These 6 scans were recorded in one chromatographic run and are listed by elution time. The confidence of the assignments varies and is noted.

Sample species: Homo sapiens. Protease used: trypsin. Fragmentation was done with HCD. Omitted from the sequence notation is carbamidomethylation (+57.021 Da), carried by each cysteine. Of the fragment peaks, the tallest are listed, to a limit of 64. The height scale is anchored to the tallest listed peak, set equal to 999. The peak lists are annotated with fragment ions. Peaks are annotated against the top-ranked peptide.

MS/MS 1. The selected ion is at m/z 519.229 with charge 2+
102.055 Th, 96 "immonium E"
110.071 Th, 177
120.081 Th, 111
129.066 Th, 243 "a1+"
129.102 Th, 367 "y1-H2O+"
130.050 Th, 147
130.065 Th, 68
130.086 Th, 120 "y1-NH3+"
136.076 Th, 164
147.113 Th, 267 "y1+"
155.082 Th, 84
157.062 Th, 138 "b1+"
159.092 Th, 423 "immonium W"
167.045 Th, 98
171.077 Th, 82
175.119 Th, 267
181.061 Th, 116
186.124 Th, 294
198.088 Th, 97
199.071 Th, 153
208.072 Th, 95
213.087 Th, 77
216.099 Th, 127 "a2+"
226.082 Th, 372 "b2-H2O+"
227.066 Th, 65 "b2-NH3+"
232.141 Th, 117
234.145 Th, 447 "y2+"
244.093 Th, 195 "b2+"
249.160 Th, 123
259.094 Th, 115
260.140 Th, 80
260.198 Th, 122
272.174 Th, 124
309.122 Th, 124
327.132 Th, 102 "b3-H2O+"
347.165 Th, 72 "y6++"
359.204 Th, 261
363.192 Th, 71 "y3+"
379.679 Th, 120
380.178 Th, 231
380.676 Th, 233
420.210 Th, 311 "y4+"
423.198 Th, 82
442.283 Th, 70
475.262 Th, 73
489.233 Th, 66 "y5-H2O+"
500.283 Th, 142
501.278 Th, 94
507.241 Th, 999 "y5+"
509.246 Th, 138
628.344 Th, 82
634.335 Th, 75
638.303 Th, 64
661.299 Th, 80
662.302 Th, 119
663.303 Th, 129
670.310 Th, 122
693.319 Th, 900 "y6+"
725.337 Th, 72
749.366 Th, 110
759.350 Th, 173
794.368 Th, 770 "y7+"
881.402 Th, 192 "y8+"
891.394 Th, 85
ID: (ac)-NSTWSGESK 0.99
Modified residues: acetylation on the N-terminus
Intensity explained: 54%
Backbone bonds with an ion: 8 of 8
Taxon: Homo sapiens
Neutral mass: 1036.443 Da

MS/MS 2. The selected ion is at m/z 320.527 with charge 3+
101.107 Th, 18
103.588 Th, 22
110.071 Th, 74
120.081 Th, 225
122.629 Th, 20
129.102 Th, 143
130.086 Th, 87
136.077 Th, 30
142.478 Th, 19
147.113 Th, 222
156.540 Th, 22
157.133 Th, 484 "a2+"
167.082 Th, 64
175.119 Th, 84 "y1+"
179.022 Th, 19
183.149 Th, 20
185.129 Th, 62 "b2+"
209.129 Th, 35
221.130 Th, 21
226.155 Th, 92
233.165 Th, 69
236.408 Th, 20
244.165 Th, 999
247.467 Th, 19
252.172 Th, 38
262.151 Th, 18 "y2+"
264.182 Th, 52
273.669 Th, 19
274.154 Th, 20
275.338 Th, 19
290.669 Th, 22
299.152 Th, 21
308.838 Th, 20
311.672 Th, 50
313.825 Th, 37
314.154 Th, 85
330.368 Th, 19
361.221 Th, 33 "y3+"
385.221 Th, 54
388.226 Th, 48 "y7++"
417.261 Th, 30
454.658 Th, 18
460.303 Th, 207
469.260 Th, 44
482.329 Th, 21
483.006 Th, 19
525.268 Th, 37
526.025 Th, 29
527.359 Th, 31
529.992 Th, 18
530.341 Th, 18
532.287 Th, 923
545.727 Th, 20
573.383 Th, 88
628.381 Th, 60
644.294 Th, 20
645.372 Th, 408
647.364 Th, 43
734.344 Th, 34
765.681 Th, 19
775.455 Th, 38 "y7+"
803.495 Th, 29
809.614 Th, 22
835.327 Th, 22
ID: AIMAIVVSR 0.45; alternatively ALFLRDPK 0.25
More than one sequence is compatible with the scan.
Neutral mass: 958.559 Da

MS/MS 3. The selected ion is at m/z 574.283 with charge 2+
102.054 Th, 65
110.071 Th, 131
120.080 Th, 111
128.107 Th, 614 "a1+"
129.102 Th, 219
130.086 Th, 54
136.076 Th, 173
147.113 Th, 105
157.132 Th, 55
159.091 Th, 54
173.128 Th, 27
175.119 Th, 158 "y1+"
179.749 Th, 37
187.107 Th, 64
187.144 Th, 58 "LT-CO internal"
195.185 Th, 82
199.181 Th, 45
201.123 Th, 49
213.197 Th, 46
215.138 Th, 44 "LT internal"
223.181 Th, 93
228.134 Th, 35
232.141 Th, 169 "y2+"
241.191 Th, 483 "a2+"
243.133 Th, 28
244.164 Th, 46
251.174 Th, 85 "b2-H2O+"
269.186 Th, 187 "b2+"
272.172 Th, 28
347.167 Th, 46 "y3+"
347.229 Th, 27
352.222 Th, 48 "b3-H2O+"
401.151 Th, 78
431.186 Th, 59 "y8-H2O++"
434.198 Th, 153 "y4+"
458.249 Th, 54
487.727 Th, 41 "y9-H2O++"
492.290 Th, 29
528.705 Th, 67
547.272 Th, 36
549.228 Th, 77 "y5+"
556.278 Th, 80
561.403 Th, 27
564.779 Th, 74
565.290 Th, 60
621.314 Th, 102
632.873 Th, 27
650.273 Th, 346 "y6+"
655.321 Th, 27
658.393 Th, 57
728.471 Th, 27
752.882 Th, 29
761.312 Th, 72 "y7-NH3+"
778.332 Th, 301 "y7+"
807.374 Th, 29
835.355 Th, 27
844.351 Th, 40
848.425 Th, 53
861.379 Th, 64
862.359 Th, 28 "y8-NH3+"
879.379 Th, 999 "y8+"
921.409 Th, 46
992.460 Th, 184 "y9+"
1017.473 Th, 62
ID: (ac)-LLTQTDSDGR 0.99
Modified residues: acetylation on the N-terminus
Intensity explained: 61%
Backbone bonds with an ion: 9 of 9
Taxon: Homo sapiens
Neutral mass: 1146.551 Da

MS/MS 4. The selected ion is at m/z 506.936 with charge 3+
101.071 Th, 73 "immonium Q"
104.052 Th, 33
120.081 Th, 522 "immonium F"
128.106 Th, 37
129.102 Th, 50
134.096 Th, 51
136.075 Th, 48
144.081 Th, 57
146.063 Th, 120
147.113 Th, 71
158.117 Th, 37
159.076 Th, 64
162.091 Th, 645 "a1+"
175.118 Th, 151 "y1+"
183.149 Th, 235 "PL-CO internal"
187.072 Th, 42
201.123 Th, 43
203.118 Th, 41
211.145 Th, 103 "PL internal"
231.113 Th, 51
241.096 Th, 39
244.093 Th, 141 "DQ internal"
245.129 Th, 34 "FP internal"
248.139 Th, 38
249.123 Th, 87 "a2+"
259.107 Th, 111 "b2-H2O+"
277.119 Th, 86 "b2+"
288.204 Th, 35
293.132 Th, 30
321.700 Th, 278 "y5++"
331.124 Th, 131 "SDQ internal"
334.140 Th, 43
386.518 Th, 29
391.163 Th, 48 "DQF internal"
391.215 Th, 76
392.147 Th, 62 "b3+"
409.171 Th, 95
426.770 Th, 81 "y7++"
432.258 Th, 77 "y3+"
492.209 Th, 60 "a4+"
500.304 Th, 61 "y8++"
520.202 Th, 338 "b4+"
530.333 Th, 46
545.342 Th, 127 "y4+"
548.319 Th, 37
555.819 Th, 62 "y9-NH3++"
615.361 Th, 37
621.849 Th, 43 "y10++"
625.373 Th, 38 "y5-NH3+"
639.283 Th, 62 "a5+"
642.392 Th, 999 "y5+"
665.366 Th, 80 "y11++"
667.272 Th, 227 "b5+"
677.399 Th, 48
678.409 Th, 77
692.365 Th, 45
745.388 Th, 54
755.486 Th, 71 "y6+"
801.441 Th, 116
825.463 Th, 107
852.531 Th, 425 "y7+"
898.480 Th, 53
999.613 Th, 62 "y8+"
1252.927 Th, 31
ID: (ac)-FSDQFPLPLKER 0.99
Modified residues: acetylation on the N-terminus
Intensity explained: 76%
Backbone bonds with an ion: 10 of 11
Taxon: Homo sapiens
Neutral mass: 1517.786 Da

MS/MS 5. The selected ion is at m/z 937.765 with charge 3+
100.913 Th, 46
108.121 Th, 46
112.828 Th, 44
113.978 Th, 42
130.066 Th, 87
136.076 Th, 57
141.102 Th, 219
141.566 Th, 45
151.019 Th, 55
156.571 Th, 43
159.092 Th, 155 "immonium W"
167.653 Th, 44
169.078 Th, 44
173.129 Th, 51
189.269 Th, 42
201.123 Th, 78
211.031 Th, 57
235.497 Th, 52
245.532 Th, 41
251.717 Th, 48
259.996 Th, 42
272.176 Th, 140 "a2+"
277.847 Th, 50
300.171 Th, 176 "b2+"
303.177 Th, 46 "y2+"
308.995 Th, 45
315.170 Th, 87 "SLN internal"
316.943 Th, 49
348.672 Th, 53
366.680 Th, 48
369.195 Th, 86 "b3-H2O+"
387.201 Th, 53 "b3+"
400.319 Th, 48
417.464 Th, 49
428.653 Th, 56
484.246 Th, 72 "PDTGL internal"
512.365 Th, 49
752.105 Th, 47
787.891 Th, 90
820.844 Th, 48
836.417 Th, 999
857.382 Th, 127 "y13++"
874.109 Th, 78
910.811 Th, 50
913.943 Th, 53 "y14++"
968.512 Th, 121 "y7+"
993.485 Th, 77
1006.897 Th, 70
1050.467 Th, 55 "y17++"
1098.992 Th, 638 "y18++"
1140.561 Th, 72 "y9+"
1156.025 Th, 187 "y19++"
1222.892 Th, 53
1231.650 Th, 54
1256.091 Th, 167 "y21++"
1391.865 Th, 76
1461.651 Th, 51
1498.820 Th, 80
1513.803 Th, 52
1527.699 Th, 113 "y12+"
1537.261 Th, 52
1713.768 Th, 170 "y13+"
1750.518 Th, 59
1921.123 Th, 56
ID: LWSLNPDTGLWEEEGDFKFENQR isolated at M+1 0.85; alternatively LWSLN(deam)PDTGLWEEEGDFKFENQR 0.05
The extra dalton could be deamidation or an isotope peak.
Modified residues: none
Intensity explained: 41%
Backbone bonds with an ion: 11 of 22
Taxon: Homo sapiens
Neutral mass: 2810.273 Da (M+1 peak)

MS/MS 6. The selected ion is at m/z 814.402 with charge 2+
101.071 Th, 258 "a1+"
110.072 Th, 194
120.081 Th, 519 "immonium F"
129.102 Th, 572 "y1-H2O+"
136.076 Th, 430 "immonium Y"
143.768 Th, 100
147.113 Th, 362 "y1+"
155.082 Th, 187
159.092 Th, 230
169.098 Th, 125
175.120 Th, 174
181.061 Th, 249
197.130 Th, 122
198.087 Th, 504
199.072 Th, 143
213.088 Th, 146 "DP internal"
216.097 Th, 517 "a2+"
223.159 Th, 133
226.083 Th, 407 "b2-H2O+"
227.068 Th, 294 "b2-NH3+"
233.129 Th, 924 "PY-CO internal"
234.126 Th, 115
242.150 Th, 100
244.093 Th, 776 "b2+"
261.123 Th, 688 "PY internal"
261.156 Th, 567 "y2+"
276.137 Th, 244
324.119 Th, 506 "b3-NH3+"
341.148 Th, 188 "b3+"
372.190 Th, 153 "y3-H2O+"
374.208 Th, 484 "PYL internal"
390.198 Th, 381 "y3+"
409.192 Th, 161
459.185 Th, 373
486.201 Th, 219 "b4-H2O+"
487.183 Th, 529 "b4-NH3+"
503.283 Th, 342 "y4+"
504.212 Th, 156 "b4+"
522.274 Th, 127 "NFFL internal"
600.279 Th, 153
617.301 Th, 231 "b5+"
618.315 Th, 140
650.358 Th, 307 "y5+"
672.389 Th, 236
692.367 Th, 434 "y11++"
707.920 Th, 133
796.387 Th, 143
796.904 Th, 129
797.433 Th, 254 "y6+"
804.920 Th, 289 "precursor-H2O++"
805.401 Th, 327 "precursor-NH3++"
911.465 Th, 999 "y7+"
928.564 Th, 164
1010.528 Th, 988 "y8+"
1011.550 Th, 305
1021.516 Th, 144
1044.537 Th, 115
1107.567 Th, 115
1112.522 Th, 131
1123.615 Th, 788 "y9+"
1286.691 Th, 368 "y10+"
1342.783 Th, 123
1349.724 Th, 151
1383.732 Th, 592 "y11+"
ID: QDPYLVNFFLENK isolated at M+1 0.90
Modified residues: none
Intensity explained: 74%
Backbone bonds with an ion: 11 of 12
Taxon: Homo sapiens
Neutral mass: 1626.789 Da (M+1 peak)